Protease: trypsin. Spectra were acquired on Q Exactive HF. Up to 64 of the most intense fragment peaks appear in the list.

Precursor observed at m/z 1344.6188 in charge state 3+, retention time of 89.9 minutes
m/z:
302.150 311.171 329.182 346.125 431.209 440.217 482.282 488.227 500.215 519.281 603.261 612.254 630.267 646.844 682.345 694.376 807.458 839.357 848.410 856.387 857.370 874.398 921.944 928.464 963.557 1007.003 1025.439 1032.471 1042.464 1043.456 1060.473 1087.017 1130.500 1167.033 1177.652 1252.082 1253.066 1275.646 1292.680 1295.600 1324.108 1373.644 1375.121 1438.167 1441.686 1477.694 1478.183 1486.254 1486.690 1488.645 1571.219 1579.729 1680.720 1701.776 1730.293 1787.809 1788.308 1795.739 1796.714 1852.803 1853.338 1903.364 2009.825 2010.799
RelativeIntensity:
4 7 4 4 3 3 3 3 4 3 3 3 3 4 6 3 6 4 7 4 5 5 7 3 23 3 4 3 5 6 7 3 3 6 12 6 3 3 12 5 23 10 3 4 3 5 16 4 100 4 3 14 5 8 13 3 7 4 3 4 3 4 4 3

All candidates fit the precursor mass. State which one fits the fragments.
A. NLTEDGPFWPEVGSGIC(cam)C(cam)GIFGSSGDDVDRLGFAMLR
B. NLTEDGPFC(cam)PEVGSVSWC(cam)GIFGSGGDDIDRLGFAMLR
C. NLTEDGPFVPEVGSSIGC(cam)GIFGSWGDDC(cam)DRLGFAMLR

The answer is NLTEDGPFWPEVGSGIC(cam)C(cam)GIFGSSGDDVDRLGFAMLR, option A. b and y ions with a match: 26 for A, 11 for B and 16 for C.

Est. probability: 99%
Ions assigned: y28^2 1486.690, y25^2 1324.108, y8 963.557, y28-NH3^2 1478.183, y29^2 1579.729, y32^2 1730.293, y11 1292.680, y10 1177.652, y26^2 1373.644, y31^2 1701.776, b9 1060.473, y17^2 921.944, b3-H2O 311.171, y33^2 13C 1788.308, y16^2 848.410, y21^2 1167.033, y7 807.458, b9-NH3 1043.456, y23^2 1252.082, y28-H2O^2 1477.694, b8 874.398, b8-NH3 857.370, b9-H2O 1042.464, y24^2 1295.600, y27^2 1438.167, b3 329.182, b8-H2O 856.387, internal GPF 302.150, y11^2 646.844, internal TED 346.125, y11-NH3 1275.646, y19^2 1007.003, y29-NH3^2 1571.219, internal PFW 431.209, y6 694.376, y8^2 482.282, b6 630.267, internal GPFW 488.227, b4-H2O 440.217, y33^2 1787.809, y20^2 1087.017